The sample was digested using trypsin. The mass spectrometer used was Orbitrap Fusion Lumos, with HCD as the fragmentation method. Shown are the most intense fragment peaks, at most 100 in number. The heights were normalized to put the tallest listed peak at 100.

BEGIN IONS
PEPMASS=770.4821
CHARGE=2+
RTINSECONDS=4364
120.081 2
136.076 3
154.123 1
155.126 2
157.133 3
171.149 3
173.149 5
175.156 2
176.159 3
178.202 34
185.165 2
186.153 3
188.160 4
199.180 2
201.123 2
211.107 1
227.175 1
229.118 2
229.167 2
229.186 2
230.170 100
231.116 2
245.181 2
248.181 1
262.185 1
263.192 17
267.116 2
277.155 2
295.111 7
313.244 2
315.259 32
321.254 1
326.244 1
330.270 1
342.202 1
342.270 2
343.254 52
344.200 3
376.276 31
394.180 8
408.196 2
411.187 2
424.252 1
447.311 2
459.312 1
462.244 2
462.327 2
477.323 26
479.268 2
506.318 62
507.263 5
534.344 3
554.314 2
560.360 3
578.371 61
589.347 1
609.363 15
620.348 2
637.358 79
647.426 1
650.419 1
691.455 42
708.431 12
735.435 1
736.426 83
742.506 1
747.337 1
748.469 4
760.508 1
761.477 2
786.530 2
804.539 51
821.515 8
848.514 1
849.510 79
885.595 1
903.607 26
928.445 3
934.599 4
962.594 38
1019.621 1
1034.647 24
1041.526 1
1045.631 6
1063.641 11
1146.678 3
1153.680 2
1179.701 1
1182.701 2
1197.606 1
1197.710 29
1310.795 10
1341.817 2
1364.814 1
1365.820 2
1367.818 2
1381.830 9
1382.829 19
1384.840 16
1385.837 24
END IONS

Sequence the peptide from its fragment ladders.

Neutral mass 1538.950 Da (precursor m/z 770.4821, 2+).

Beginning at water plus a proton (19.018), read the y ions from the C-terminus:
y1 376.276: +357.258 = K(+229.16)
y2 477.323: +101.047 = T
y3 578.371: +101.048 = T
y4 691.455: +113.084 = L/I
y5 804.539: +113.084 = L/I
y6 903.607: +99.068 = V
y7 1034.647: +131.040 = M
y8 1197.710: +163.063 = Y
The gap from the last y ion to the whole peptide (MH+) is 342.25, which corresponds to L/I with the terminal +229.16

b ions, from the N-terminus, starting at a proton (1.007):
b1 343.254: +342.247 = L/I with the terminal +229.16
b2 506.318: +163.064 = Y
b3 637.358: +131.040 = M
b4 736.426: +99.068 = V
b5 849.510: +113.084 = L/I
b6 962.594: +113.084 = L/I
b7 1063.641: +101.047 = T
Spacing between the final b ion and MH+ minus water: 458.31 = a gap that could be K(+229.16) + T

Matched peptide: [+229.1629]-LYMVLITTK[+229.1629]. Calculated mass: 1538.951 Da. The mass differences alone cannot distinguish L from I.

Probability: 0.99
Labelled peaks: [(376.276, "y(1)"), (477.323, "y(2)"), (578.371, "y(3)"), (691.455, "y(4)"), (804.539, "y(5)"), (903.607, "y(6)"), (1034.647, "y(7)"), (1197.710, "y(8)"), (343.254, "b(1)"), (506.318, "b(2)"), (637.358, "b(3)"), (736.426, "b(4)"), (849.510, "b(5)"), (962.594, "b(6)"), (1063.641, "b(7)"), (459.312, "y(2)-H2O"), (560.360, "y(3)-H2O"), (786.530, "y(5)-H2O"), (885.595, "y(6)-H2O"), (1179.701, "y(8)-H2O"), (1045.631, "b(7)-H2O"), (1146.678, "b(8)-H2O"), (315.259, "a(1)"), (609.363, "a(3)"), (708.431, "a(4)"), (821.515, "a(5)"), (934.599, "a(6)"), (761.477, "precursor-H2O++"), (199.180, "internal LI-CO"), (227.175, "internal LI"), (231.116, "internal MV"), (267.116, "internal YM-CO"), (295.111, "internal YM"), (326.244, "internal VLI"), (344.200, "internal MVL"), (394.180, "internal YMV"), (507.263, "internal YMVL"), (136.076, "immonium Y"), (230.170, "intact tag")]